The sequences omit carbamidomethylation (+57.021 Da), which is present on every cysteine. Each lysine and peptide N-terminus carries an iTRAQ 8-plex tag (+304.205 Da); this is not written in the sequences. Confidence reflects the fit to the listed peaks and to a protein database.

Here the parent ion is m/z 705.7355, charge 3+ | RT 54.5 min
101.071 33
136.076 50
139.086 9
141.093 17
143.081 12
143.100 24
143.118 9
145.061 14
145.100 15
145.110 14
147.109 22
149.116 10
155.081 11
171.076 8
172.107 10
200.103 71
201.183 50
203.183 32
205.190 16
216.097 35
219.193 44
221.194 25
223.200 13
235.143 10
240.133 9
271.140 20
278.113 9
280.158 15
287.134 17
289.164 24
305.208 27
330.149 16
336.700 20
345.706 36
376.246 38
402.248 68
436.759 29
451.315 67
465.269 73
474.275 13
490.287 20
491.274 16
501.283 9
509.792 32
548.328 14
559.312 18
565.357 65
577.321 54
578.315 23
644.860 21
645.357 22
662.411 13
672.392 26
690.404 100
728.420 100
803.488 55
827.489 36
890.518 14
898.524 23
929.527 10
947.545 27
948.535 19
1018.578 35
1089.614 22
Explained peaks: y1+ (451.315); y2+ (565.357); y3+ (728.420); y4+ (827.489); y5+ (898.524); b1+ (376.246); b2+ (490.287); b3+ (577.321); b4+ (690.404); b5+ (803.488); b6+ (890.518); b7+ (947.545); b8+ (1018.578); b9+ (1089.614); y2-NH3+ (548.328); b3-H2O+ (559.312); b4-H2O+ (672.392); b7-H2O+ (929.527); a4+ (662.411); int AA (143.081); int SG (145.061); int AQ-CO (172.107); int AQ (200.103); int SGA (216.097); int AAQ (271.140); int YN (278.113); int SGAA (287.134); Imm-Q (101.071); Imm-Y (136.076); intact tag (305.208)
Peptide: ANSLISGAAQAVYNK (prob. 0.99)
Modifications: only the fixed ones
Monoisotopic mass: 2114.1945 Da
Error: -4.7 ppm
Intensity explained: 57%
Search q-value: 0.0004
Protein: Phycocyanin alpha subunit (cpcA1, B0JHB6)
Location: 48-62
Taxon: Microcystis aeruginosa
Measured neutral mass: 2114.185 Da
Order not fixed by the main ion series: none

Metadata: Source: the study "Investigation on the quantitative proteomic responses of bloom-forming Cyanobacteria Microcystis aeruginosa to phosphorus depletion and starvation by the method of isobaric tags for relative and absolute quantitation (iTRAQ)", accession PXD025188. Organism: Microcystis aeruginosa. Recorded for this sample: strain: FACHB-905; material: cells; medium: BG-11 with varied phosphorus; time: 7 days; mixed conditions: phosphorus 5.4 mg/L (2 replicates), 0.054 mg/L (3 replicates), 0 mg/L (3 replicates); fraction: SCX fraction 5. The protease here was trypsin. The spectra come from Q Exactive HF, and fragmentation was by HCD.